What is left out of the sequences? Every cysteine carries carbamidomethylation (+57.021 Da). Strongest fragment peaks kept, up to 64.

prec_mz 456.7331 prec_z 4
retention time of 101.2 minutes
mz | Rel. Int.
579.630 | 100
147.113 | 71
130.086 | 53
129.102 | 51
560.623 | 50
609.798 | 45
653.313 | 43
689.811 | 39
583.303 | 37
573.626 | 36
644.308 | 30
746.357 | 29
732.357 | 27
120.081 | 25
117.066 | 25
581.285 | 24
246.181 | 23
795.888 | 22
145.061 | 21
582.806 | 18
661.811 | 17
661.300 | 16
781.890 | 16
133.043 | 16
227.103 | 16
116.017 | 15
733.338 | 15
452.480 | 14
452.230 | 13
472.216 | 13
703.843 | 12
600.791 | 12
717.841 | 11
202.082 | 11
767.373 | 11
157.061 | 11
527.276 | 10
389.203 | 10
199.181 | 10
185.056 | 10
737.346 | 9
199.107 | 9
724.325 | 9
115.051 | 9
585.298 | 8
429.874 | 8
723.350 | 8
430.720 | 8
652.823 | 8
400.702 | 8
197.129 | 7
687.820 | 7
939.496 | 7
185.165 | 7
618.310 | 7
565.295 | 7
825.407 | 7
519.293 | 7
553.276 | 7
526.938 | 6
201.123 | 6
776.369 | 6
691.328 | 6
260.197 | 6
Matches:
* SGTEREFRGLGDCLVK | secure
Modified residues: only the fixed ones | Chemical formula: C76H126N24O26S | Explained intensity: 47% | Protein match: ADP/ATP translocase 3 (SLC25A6, P12236) | Residues: 148-163 | Observed mass: 1822.903 Da
Labelled peaks:
* 117.07 = a2
* 120.08 = immonium F
* 129.10 = y1-H2O
* 130.09 = y1-NH3
* 133.04 = immonium C(cam)
* 145.06 = b2
* 147.11 = y1
* 246.18 = y2
* 452.23 = precursor-H2O++++
* 452.48 = precursor-NH3++++
* 519.29 = y4
* 526.94 = y13+++
* 527.28 = y13+++ isotope
* 560.62 = y14+++
* 579.63 = y15+++
* 644.31 = b12-H2O++
* 653.31 = b12++
* 724.33 = b13-H2O++

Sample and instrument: The material is from Homo sapiens. The sample: material: colorectal tissue, microdissected cells (FFPE); clinical group: adenoma. The peptides result from digestion with trypsin. Dissociation method: HCD.